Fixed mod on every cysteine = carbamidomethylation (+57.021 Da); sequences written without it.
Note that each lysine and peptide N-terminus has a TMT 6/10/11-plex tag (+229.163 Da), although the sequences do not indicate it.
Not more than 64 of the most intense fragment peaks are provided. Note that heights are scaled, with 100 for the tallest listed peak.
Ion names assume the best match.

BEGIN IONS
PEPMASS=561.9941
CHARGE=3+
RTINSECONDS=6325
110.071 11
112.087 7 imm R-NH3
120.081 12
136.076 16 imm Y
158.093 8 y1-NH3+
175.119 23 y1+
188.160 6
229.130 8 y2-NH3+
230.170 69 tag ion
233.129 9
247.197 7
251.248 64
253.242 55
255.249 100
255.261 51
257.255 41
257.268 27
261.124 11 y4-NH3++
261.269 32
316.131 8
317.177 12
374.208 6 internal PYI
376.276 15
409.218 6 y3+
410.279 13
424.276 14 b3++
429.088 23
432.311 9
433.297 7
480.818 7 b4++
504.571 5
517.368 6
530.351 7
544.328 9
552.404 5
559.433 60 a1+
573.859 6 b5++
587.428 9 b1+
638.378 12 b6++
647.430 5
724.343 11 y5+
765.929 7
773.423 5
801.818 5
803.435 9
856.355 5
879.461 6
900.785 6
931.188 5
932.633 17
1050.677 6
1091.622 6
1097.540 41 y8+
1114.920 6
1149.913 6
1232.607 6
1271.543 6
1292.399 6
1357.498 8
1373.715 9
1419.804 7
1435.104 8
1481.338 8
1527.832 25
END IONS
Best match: KPYIWEYAR
Estimated confidence: almost certain, 98%
Modified residues: only the fixed ones
Molecular formula: C76[13C]8H124N16[15N]2O18
Error: +3.2 ppm
Cleavages seen: 6 of 8
Protein: Bifunctional glutamate/proline--tRNA ligase (A0A3Q2GC26)
Residues: 396-404
Species: Cyprinodon variegatus
Neutral mass: 1682.960 Da
Stretches of unproven order: P2-Y3, Y7-A8

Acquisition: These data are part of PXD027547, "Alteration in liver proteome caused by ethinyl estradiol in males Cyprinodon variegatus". Species of origin: Cyprinodon variegatus. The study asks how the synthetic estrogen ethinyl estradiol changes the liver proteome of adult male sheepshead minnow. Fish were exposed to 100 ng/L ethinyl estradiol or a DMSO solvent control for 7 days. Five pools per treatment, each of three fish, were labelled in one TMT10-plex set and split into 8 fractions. Recorded for this sample: run type: fraction series; material: liver; sex: male; TMT mix: 5 ethinyl estradiol 100 ng/L pools and 5 solvent control (DMSO) pools; time: 7 days exposure. The protease here was trypsin. The instrument was LTQ Orbitrap Elite.